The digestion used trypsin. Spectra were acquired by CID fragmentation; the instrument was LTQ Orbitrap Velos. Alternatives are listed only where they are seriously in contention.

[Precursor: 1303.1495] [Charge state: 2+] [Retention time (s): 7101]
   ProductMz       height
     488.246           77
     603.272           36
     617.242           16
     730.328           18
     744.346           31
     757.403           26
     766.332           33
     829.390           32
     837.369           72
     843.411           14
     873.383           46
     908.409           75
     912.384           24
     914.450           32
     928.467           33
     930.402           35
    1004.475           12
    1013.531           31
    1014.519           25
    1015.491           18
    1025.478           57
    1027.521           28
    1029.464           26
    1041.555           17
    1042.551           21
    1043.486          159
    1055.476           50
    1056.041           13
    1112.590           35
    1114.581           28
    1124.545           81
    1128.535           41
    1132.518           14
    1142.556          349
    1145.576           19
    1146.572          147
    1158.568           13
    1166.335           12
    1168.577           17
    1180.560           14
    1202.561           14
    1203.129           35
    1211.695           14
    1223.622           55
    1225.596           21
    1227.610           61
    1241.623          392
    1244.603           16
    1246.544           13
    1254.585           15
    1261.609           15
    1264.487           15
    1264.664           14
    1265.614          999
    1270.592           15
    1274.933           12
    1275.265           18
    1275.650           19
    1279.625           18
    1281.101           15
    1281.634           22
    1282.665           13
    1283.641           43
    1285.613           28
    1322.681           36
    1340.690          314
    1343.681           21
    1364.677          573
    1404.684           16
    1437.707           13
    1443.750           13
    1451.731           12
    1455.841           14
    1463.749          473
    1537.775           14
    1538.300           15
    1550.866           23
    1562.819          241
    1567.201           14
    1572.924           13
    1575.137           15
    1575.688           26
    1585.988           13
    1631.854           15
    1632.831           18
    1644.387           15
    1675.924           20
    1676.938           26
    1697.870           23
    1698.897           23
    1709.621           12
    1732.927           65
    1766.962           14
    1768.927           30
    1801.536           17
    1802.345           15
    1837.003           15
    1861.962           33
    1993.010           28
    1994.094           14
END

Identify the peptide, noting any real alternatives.
EALPMAMQ[Deamidated]GLVVVPLFAAYDPESR
Conf.: 98%

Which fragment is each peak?
488.246 (y4), 603.272 (y5), 617.242 (internal-PMAMQ[Deamidated]G), 744.346 (b7), 766.332 (y6), 837.369 (y7), 873.383 (b8), 908.409 (y8), 912.384 (b9-H2O), 930.402 (b9), 1015.491 (a10), 1025.478 (b10-H2O), 1043.486 (b10), 1055.476 (y9), 1124.545 (b11-H2O), 1142.556 (b11), 1146.572 (y21^2+), 1203.129 (y22^2+), 1223.622 (b12-H2O), 1241.623 (b12), 1265.614 (y11), 1322.681 (b13-H2O), 1340.690 (b13), 1364.677 (y12), 1463.749 (y13), 1562.819 (y14), 1732.927 (y16), 1768.927 (b17), 1861.962 (y17), 1993.010 (y18)